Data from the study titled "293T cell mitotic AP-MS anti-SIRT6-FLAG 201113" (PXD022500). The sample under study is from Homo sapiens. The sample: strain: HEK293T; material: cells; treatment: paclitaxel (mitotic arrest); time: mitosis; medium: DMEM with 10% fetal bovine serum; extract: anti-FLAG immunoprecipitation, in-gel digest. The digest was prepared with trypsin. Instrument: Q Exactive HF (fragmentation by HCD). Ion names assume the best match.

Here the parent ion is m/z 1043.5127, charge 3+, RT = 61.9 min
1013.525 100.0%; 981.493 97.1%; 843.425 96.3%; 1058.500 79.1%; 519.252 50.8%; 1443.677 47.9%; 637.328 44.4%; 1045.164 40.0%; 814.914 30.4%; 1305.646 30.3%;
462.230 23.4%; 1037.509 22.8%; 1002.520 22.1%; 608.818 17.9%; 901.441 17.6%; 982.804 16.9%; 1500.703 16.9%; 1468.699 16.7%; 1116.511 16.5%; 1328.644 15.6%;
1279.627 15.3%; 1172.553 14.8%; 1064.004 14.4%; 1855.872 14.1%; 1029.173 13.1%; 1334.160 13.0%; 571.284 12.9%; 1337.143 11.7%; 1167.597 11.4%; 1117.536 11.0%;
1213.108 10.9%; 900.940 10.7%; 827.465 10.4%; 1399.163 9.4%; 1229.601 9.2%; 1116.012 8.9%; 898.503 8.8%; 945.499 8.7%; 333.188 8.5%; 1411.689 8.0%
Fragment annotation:
333.188 y_3+
519.252 y_4+
571.284 b_5+
637.328 y_11++
843.425 y_15++
898.503 b_8+
900.940 y_16++
901.441 y_16++ M+1
981.493 y_25+++
1002.520 y_9+
1013.525 b_9+
1037.509 p-H2O+++
1058.500 y_18++
1064.004 b_18++
1116.012 y_19++
1116.511 y_19++ M+1
1172.553 y_20++
1279.627 y_22++
1305.646 b_23++
1328.644 b_11+
1337.143 y_23++
1443.677 b_12+
1468.699 y_13-NH3+
1855.872 b_16+
Ranking: {"GELRDTILDWEDSLPDRDLALADE(+57.02)ASR": "speculative", "GELRDTILDWEDSLPDRDLALAD(+57.02)EASR": "speculative"}
Observed mass: 3127.516 Da